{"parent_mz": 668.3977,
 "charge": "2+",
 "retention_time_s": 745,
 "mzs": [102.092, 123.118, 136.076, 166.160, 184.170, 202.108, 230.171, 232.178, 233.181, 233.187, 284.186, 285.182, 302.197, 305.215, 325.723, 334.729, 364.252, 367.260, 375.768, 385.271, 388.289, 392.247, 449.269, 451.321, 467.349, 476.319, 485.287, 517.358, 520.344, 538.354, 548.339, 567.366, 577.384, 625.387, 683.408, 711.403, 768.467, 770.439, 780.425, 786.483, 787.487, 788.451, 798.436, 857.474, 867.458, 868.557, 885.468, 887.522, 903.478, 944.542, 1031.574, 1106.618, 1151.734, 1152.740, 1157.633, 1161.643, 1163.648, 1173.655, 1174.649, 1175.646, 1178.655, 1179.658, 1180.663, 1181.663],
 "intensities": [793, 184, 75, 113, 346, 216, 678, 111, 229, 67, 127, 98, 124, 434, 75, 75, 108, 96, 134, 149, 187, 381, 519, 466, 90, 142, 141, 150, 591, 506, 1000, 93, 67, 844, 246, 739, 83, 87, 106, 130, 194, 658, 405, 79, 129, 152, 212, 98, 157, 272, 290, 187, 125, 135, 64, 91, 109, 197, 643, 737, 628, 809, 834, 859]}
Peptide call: [TMTpro]-SGVYSSK[TMTpro] [very high, 99%]
Molecular formula: C47[13C]14H100N10[15N]4O18
Monoisotopic mass: 1334.7691 Da
Mass error: +8.8 ppm
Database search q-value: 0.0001
Protein match: Pro-cathepsin H (Ctsh, P49935)
Precursor neutral mass: 1334.781 Da
Stretches of unproven order: none
Explained peaks:
451.321 → y(1)
538.354 → y(2)
625.387 → y(3)
788.451 → y(4)
887.522 → y(5)
944.542 → y(6)
392.247 → b(1)
449.269 → b(2)
548.339 → b(3)
711.403 → b(4)
798.436 → b(5)
885.468 → b(6)
770.439 → y(4)-H2O
780.425 → b(5)-H2O
867.458 → b(6)-H2O
364.252 → a(1)
520.344 → a(3)
683.408 → a(4)
857.474 → a(6)
136.076 → immonium Y
305.215 → intact tag

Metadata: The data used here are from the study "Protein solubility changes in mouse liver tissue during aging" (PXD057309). The sample was taken from Mus musculus. Sample conditions: run type: fraction series; material: liver; fraction: 48. The peptides come from proteins digested with trypsin. Spectra were recorded on Orbitrap Exploris 480 using HCD fragmentation.